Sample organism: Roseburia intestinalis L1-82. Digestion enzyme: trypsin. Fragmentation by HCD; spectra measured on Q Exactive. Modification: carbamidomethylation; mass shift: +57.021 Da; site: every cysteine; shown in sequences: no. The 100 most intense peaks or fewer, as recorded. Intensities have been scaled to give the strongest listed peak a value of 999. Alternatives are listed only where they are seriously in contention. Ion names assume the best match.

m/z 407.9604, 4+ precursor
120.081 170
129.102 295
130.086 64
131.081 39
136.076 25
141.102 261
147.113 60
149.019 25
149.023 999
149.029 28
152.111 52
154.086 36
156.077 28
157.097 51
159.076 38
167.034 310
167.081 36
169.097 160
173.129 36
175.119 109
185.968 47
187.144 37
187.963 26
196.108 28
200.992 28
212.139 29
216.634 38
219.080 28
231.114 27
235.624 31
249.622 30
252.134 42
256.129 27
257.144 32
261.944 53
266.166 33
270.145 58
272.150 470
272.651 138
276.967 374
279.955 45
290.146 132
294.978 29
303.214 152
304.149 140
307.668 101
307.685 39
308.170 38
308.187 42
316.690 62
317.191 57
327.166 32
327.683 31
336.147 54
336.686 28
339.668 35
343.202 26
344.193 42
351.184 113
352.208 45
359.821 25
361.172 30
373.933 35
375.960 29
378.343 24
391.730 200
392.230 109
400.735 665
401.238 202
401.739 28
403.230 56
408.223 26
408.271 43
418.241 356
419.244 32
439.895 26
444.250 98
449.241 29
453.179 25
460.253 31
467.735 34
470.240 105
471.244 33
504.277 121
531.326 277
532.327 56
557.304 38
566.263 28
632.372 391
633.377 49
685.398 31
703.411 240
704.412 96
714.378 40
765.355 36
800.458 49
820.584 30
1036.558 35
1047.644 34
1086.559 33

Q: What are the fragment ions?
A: 400.735: y7^2 | 632.372: y5 | 418.241: y3 | 129.102: y1-H2O | 531.326: y4 | 703.411: y6 | 401.238: y7^2 M+1 | 391.730: y7-H2O^2 | 120.081: immonium F | 303.214: y2 | 392.230: y7-H2O^2 M+1 | 444.250: y8^2 | 704.412: y6 M+1 | 130.086: y1-NH3 | 316.690: y5^2 | 147.113: y1 | 270.145: int(PAT) | 532.327: y4 M+1 | 336.147: b5^2 | 152.111: y2^2 | 800.458: y7 | 633.377: y5 M+1 | 352.208: y6^2 | 252.134: int(PAT-H2O) | 307.685: y5-H2O^2 | 765.355: b7-CH4SO | 266.166: y4^2 | 419.244: y3 M+1 | 327.166: int(ASPA) | 685.398: y6-H2O | 460.253: b4-CH4SO | 212.139: b2-CH4SO | 401.739: y7^2 M+2 | 256.129: int(ASP) | 343.202: y6-H2O^2 | 453.179: int(FM[Oxidation]AS)

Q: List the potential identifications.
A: M[Oxidation]KTFM[Oxidation]ASPATIDRK
Chance of being right: 99%